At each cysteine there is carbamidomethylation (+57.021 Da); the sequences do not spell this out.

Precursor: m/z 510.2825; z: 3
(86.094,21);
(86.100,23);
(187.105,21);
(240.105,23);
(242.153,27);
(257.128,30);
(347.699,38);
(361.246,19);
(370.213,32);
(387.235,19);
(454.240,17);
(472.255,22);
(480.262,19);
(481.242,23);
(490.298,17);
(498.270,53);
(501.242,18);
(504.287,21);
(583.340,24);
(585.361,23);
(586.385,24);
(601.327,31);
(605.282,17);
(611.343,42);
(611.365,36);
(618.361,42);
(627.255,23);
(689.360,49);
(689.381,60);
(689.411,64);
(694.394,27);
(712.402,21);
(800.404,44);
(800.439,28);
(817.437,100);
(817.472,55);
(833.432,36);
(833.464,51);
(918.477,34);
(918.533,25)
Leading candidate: LQQQLTQAQETLK (secure, 99%)
PTMs: none
Formula: C65H113N19O23
Calculated mass: 1527.8257 Da
Error: -0.0 ppm
Matched intensity: 44%
Cleavages seen: 7 of 12
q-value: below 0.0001
Protein: Transducin beta-like protein 2 (TBL2, Q9Y4P3)
Protein positions: 428-440
Precursor neutral mass: 1527.826 Da
Order not shown by the fragments: L1-Q2, A8-E10, T11-K13
Marked peaks:
y3	361.25
y6	689.38
y7	817.44
y8	918.48
b2	242.15
b3	370.21
b4	498.27
b5	611.34
b6	712.40
y5-NH3	601.33
y7-NH3	800.40
b4-H2O	480.26
b4-NH3	481.24
b6-H2O	694.39
precursor-H2O+++	504.29
Imm-L/I	86.09

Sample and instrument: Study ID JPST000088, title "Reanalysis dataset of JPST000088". The sample is from Homo sapiens. Protease for the digest: trypsin. The peptides were measured on TripleTOF 5600.